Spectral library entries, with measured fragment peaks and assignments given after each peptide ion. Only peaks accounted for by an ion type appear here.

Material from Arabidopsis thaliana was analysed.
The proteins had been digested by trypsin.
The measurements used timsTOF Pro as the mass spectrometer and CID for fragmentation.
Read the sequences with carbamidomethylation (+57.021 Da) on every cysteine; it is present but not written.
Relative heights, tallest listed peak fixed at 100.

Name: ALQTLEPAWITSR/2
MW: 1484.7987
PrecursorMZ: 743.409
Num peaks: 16
313.190 16 b3
396.232 28 b4-H2O
414.238 19 b4
415.736 9 y7^2
476.284 50 y4
499.332 11 a5
509.316 14 b5-H2O
527.326 22 b5
587.321 13 y10^2
638.366 22 b6-H2O
642.350 21 y11-H2O^2
733.412 60 y6
830.465 100 y7
959.508 76 y8
1072.598 54 y9
1173.642 25 y10
Estimated confidence: confident